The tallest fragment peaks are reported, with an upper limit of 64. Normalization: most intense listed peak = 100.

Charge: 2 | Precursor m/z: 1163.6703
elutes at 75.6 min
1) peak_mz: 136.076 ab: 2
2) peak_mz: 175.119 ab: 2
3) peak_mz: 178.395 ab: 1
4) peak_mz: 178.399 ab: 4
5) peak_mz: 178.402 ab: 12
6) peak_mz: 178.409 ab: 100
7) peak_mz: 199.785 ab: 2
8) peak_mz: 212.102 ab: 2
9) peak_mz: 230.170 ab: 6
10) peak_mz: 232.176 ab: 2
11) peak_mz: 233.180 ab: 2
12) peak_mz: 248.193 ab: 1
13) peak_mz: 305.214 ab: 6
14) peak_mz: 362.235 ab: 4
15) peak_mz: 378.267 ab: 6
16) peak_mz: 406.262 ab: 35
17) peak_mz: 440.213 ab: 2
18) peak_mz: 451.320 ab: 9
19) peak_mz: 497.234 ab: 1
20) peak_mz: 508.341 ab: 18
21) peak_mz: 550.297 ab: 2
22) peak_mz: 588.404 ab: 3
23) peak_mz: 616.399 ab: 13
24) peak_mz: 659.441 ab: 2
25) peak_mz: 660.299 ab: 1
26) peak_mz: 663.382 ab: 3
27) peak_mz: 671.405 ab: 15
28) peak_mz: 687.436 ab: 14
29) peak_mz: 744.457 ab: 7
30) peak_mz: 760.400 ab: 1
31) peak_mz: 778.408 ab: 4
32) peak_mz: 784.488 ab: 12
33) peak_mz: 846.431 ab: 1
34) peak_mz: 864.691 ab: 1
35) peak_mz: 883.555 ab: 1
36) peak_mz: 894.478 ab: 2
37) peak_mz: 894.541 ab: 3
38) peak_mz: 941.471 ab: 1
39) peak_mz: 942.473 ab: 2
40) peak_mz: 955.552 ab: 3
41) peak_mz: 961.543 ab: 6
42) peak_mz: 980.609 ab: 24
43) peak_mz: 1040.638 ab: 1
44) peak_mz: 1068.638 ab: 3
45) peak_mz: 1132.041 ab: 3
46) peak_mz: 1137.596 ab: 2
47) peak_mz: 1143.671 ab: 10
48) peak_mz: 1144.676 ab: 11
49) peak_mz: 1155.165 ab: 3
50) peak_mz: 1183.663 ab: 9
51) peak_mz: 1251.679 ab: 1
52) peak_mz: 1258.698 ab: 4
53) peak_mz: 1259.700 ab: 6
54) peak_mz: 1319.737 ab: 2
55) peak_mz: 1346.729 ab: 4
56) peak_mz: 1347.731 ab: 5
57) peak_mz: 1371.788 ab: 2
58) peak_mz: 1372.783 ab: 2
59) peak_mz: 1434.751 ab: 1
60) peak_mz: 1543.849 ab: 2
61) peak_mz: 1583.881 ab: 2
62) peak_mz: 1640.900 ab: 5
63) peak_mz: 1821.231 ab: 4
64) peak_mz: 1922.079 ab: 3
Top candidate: (tmtpro)-TPLAGPNIDYPVLYGK(tmtpro) (high, 99%)
Mods: a TMTpro tag on the N-terminus and a TMTpro tag on K16
Formula: C97[13C]14H174N20[15N]4O29
Calculated monoisotopic mass: 2325.3230 Da
Precursor error: +1.3 ppm
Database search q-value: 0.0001
Taxon: Homo sapiens
Measured neutral mass: 2325.326 Da
Order not shown by the fragments: P2-L3, P6-N7
Fragment matches:
136.08,Y immonium
212.10,int(PN)
305.21,tag ion
378.27,a1
406.26,b1
440.21,int(PNID)
451.32,y1
508.34,y2
550.30,int(PLAGPN)
588.40,a3
616.40,b3
659.44,a4
671.41,y3
687.44,b4
744.46,b5
784.49,y4
883.56,y5
955.55,b7
980.61,y6
1040.64,a8
1068.64,b8
1143.67,y7
1144.68,y7 isotope
1155.17,p-17(2+)
1183.66,b9
1258.70,y8
1259.70,y8 isotope
1346.73,b10
1347.73,b10 isotope
1371.79,y9
1372.78,y9 isotope

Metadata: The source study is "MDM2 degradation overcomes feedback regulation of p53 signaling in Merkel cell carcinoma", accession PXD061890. The sample comes from Homo sapiens. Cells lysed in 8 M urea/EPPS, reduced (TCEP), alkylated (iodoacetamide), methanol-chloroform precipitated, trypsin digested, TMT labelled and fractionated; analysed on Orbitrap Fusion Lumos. Protease for the digest: trypsin. Acquired on Orbitrap Fusion Lumos with HCD.